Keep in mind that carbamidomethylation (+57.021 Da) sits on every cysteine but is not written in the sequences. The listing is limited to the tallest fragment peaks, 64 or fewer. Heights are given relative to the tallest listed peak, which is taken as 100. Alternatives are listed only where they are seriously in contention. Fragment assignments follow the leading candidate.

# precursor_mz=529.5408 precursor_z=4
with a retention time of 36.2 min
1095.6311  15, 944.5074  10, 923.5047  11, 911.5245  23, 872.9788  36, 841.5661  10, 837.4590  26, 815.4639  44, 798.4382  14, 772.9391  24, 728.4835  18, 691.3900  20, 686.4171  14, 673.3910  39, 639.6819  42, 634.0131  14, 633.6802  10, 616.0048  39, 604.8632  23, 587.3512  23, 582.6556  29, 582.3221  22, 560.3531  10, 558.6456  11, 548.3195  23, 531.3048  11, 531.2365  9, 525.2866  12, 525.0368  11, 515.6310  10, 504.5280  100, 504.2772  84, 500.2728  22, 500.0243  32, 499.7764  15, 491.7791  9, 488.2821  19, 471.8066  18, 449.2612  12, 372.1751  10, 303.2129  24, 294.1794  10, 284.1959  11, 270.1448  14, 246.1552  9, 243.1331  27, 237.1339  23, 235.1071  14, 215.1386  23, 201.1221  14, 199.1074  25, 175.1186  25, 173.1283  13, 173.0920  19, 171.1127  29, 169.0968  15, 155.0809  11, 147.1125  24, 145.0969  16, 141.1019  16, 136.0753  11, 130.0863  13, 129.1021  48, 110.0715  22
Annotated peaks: 110.0715 H immonium, 136.0753 Y immonium, 171.1127 a2, 175.1186 y1, 199.1074 b2, 270.1448 b3, 303.2129 y2, 449.2612 y10+++, 491.7791 y7++, 504.2772 y17++++, 504.5280 y17++++ 13C, 515.6310 y12+++, 525.0368 precursor-H2O++++, 525.2866 precursor-NH3++++, 548.3195 y8++, 558.6456 y13+++, 560.3531 y4, 582.3221 y14+++, 582.6556 y14+++ 13C, 604.8632 y9++, 616.0048 y15+++, 639.6819 y16+++, 673.3910 y10++, 691.3900 y5, 772.9391 y12++, 837.4590 y13++, 872.9788 y14++, 923.5047 y15++, 1095.6311 y8
First choice: TPATAEAQHIIYKMKEKR (confidence 0.99)
Mods: none
Backbone bonds with an ion: 14 of 17
Protein's organism: Homo sapiens
Observed mass: 2114.134 Da
Order taken from the database: A7-Q8, Y12-K13, K15-E16

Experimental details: The sample originates from Homo sapiens. The protein sample was treated with trypsin for digestion. Spectra were acquired by HCD fragmentation.